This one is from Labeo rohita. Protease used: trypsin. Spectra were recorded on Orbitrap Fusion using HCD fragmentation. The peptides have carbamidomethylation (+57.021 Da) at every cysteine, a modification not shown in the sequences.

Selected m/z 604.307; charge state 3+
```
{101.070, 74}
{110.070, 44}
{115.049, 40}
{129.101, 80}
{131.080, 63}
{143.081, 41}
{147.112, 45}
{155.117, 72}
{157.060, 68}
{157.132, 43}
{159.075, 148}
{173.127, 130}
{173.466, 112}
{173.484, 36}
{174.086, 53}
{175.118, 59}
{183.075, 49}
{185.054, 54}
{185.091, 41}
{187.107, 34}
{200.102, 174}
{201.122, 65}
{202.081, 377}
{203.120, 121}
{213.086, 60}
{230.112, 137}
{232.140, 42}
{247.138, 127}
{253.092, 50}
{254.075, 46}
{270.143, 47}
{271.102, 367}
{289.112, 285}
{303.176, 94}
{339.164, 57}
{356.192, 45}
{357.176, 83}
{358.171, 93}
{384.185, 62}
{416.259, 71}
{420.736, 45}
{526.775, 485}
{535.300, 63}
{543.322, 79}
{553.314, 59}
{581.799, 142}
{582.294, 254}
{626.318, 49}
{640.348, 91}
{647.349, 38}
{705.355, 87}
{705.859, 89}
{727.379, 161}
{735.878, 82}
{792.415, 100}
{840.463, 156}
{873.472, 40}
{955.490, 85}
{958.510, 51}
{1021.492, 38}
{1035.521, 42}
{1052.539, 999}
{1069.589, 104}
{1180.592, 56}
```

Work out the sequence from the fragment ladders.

From precursor m/z 604.307 and charge 3+, the neutral mass comes to 1809.899 Da.

y ions in order from the C-terminus, measured from water plus a proton (19.018):
y1 175.118: +156.100 = R
y2 232.140: +57.022 = G
y3 303.176: +71.036 = A
y4 416.259: +113.083 = L/I
y5 553.314: +137.055 = H
y6 640.348: +87.034 = S
y7 727.379: +87.031 = S
y8 840.463: +113.084 = L/I
y9 955.490: +115.027 = D
y10 1052.539: +97.049 = P
y11 1180.592: +128.053 = Q
Going from the last y ion to the whole peptide (MH+): 630.31 = unidentified residues

b series, read from the N-terminus, starting from a proton (1.007):
b2 202.081: +201.074 = a gap that fits N + S (order open)
b3 289.112: +87.031 = S

Across the two ladders, b 289.112 to the complement of y 1180.592: 342.21 = unidentified residues

What the steps support is [201.074 Da]S[342.21 Da]QPDLSSHLAGR; they leave the rest open. Any L could be I.

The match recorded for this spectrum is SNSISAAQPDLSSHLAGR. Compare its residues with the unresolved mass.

- SN: calculated 201.075, observed 201.074
- ISAA: calculated 342.190, observed 342.21
Whole peptide: calculated 1809.897 Da, measured 1809.899.

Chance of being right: 99%
Ions assigned:
101.070  Imm-Q
110.070  Imm-H
131.080  SA-CO internal
143.081  AA internal
159.075  SA internal
173.127  SI-CO internal
174.086  a2
175.118  y1
185.054  b2-NH3
185.091  PD-CO internal
200.102  AQ internal
201.122  SI internal
202.081  b2
213.086  PD internal
230.112  SAA internal
232.140  y2
271.102  b3-H2O
289.112  b3
303.176  y3
358.171  SAAQ internal
384.185  b4-H2O
416.259  y4
420.736  y8²⁺
526.775  y10²⁺
553.314  y5
581.799  y11-H2O²⁺
582.294  y11-NH3²⁺
626.318  y12²⁺
640.348  y6
705.355  y14²⁺
705.859  y14²⁺ M+1
727.379  y7
840.463  y8
955.490  y9
1035.521  y10-NH3
1052.539  y10
1180.592  y11